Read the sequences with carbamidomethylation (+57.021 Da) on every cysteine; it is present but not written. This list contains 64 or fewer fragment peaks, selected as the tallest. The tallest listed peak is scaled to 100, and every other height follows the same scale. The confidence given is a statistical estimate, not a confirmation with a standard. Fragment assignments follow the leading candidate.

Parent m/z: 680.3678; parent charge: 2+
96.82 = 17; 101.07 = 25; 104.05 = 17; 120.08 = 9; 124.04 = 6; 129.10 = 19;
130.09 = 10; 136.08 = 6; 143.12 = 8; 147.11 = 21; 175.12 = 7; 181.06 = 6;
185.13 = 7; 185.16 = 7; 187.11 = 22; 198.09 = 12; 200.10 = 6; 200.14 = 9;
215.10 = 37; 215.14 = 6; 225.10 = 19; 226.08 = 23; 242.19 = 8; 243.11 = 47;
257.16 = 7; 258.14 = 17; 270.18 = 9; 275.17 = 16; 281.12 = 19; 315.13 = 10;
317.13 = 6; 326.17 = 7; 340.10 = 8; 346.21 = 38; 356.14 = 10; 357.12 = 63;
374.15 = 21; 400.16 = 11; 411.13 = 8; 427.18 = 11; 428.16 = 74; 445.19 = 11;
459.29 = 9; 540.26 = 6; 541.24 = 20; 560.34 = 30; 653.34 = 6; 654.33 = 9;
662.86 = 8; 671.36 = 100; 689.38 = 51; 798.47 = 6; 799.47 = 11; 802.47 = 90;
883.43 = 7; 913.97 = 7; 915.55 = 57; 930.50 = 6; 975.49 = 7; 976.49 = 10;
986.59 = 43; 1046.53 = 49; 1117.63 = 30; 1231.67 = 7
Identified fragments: 147.11: y1 +K; 275.17: y2 +Q; 346.21: y3 +A; 459.29: y4 +I; 560.34: y5 +T; 689.38: y6 +E; 802.47: y7 +L; 915.55: y8 +L; 986.59: y9 +A; 1117.63: y10 +M; 1231.67: y11 +N; 243.11: b2 +QN; 374.15: b3 +M; 445.19: b4 +A; 129.10: y1-H2O; 130.09: y1-NH3; 257.16: y2-H2O; 258.14: y2-NH3; 225.10: b2-H2O; 226.08: b2-NH3; 356.14: b3-H2O; 357.12: b3-NH3; 427.18: b4-H2O; 428.16: b4-NH3; 540.26: b5-H2O; 541.24: b5-NH3; 653.34: b6-H2O; 654.33: b6-NH3; 883.43: b8-H2O; 101.07: a1; 185.13: internal AL; 200.10: internal AQ; 215.14: internal TI; 317.13: internal NMA; 104.05: Imm-M
Candidate sequences:
- QNMALLETIAQK | 99%
Modifications: none
Elemental formula: C58H102N16O19S
Calculated mass: 1358.7228 Da
Mass error: -1.3 ppm
Explained intensity: 66%
Bonds covered: 11 of 11
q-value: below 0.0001
Measured neutral mass: 1358.721 Da
Order not fixed by the main ion series: none

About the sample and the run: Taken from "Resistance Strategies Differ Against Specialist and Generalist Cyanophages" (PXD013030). Experimental condition: organism: Synechococcus; treatment: uninfected. Enzyme used for proteolysis: trypsin. Acquisition: HCD on Q Exactive.